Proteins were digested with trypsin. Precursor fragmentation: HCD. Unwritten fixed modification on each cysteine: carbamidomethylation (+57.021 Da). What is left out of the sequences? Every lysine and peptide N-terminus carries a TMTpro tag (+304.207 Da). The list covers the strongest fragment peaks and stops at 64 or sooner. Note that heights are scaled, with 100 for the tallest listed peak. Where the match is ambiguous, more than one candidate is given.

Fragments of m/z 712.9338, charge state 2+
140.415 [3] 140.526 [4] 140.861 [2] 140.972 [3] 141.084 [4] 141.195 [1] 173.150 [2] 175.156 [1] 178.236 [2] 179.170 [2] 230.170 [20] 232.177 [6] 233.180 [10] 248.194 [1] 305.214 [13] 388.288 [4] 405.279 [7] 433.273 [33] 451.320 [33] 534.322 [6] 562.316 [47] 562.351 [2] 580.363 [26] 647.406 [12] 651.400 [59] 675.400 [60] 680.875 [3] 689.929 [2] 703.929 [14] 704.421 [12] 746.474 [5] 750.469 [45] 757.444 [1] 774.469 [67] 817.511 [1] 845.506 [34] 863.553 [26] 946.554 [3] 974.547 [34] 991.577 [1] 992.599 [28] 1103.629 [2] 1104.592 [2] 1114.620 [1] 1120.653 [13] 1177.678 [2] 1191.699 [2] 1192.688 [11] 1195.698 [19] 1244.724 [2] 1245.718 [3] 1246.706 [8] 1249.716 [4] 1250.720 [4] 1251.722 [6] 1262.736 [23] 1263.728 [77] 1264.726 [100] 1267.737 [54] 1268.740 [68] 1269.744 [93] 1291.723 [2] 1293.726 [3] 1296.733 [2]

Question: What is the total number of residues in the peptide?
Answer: Its length is 7 residues.

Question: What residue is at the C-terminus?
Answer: It is lysine (K).

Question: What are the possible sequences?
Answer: QEIVAEK
Assignment confidence: 99%

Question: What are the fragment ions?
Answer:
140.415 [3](unassigned) 140.526 [4](unassigned) 140.861 [2](unassigned) 140.972 [3](unassigned) 141.084 [4](unassigned) 141.195 [1](unassigned) 173.150 [2](unassigned) 175.156 [1](unassigned) 178.236 [2](unassigned) 179.170 [2](unassigned) 230.170 [20](unassigned) 232.177 [6](unassigned) 233.180 [10](unassigned) 248.194 [1](unassigned) 305.214 [13](cleaved tag) 388.288 [4](unassigned) 405.279 [7](a1) 433.273 [33](b1) 451.320 [33](y1) 534.322 [6](a2) 562.316 [47](b2) 562.351 [2](y2-H2O) 580.363 [26](y2) 647.406 [12](a3) 651.400 [59](y3) 675.400 [60](b3) 680.875 [3](unassigned) 689.929 [2](unassigned) 703.929 [14](p-H2O^2) 704.421 [12](p-NH3^2) 746.474 [5](a4) 750.469 [45](y4) 757.444 [1](b4-NH3) 774.469 [67](b4) 817.511 [1](a5) 845.506 [34](b5) 863.553 [26](y5) 946.554 [3](a6) 974.547 [34](b6) 991.577 [1](unassigned) 992.599 [28](y6) 1103.629 [2](unassigned) 1104.592 [2](unassigned) 1114.620 [1](unassigned) 1120.653 [13](unassigned) 1177.678 [2](unassigned) 1191.699 [2](unassigned) 1192.688 [11](unassigned) 1195.698 [19](unassigned) 1244.724 [2](unassigned) 1245.718 [3](unassigned) 1246.706 [8](unassigned) 1249.716 [4](unassigned) 1250.720 [4](unassigned) 1251.722 [6](unassigned) 1262.736 [23](unassigned) 1263.728 [77](unassigned) 1264.726 [100](unassigned) 1267.737 [54](unassigned) 1268.740 [68](unassigned) 1269.744 [93](unassigned) 1291.723 [2](unassigned) 1293.726 [3](unassigned) 1296.733 [2](unassigned)

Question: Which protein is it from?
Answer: Coronin-1C (Coro1c, Q9WUM4), residues 206 to 212.